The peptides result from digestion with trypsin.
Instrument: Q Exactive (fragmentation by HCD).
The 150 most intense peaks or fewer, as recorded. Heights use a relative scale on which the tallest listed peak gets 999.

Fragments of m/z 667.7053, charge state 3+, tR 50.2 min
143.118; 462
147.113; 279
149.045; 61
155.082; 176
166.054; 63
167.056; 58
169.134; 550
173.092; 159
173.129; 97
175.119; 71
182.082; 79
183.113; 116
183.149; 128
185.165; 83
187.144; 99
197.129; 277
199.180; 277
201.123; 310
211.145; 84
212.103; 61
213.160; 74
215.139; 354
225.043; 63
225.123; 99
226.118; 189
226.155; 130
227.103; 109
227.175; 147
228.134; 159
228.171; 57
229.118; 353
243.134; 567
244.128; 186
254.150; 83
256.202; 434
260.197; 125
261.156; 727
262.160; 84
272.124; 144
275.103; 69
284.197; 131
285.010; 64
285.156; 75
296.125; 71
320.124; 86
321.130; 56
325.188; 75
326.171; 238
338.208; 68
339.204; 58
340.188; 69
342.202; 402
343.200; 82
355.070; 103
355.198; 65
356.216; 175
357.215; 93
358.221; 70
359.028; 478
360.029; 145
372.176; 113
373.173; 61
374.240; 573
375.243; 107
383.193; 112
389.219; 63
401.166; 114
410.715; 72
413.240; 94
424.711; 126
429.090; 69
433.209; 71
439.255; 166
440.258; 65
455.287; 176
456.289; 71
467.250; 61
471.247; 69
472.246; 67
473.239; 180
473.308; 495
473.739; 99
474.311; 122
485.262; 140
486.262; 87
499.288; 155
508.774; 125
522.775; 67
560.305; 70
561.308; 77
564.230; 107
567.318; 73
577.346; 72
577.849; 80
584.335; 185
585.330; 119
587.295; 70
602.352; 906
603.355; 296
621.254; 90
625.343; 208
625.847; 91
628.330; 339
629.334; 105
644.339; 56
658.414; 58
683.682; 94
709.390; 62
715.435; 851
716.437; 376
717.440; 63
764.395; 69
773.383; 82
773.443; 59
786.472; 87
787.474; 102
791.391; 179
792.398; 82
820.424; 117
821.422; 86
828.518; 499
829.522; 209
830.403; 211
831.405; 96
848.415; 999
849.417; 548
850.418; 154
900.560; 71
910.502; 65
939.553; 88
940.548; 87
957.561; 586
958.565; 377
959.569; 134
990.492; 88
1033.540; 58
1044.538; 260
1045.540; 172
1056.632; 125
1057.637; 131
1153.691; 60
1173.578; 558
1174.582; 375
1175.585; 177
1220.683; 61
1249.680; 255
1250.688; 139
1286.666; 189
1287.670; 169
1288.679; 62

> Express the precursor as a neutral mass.
2000.094 Da. Working: subtract the proton mass 1.00728 from the m/z, then multiply by 3.

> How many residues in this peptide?
Peptide length = 18 residues.

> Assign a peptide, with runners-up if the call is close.
KVN[Deamidated]GVEYGPVELIEVLNK
Assignment confidence: 95%

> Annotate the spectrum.
147.113 y1, 155.082 GP internal, 169.134 PV-28 internal, 185.165 VL-28 internal, 197.129 PV internal, 199.180 LI-28 internal, 201.123 VE-28 internal, 211.145 b2-17, 213.160 VL internal, 215.139 EL-28 internal, 225.123 EL-18 internal, 227.175 LI internal, 228.134 LN internal, 228.171 b2, 229.118 VE internal, 243.134 EL internal, 244.128 y2-17, 254.150 GPV internal, 261.156 y2, 262.160 y2+i, 272.124 VN[Deamidated]G internal, 325.188 b3-18, 326.171 b3-17, 338.208 ELI-18 internal, 342.202 VEL internal, 343.200 b3, 356.216 ELI internal, 357.215 y3-17, 374.240 y3, 375.243 y3+i, 383.193 b4-17, 401.166 N[Deamidated]GVE internal, 424.711 b8(2+), 439.255 PVEL internal, 440.258 PVEL internal+i, 455.287 VELI internal, 456.289 VELI internal+i, 473.239 b9(2+), 473.308 y4, 473.739 b9(2+)+i, 474.311 y4+i, 485.262 ELIE internal, 486.262 ELIE internal+i, 499.288 b5, 522.775 b10(2+), 577.346 y10(2+), 577.849 y10(2+)+i, 584.335 y5-18, 585.330 y5-17, 587.295 b11(2+), 602.352 y5, 603.355 y5+i, 628.330 b6, 629.334 b6+i, 715.435 y6, 716.437 y6+i, 717.440 y6+2i, 773.383 b7-18, 791.391 b7, 792.398 b7+i, 820.424 a8, 821.422 a8+i, 828.518 y7, 829.522 y7+i, 830.403 b8-18, 831.405 b8-18+i, 848.415 b8, 849.417 b8+i, 850.418 b8+2i, 939.553 y8-18, 940.548 y8-18+i, 957.561 y8, 958.565 y8+i, 959.569 y8+2i, 1044.538 b10, 1045.540 b10+i, 1056.632 y9, 1057.637 y9+i, 1153.691 y10, 1173.578 b11, 1174.582 b11+i, 1175.585 b11+2i, 1286.666 b12, 1287.670 b12+i, 1288.679 b12+2i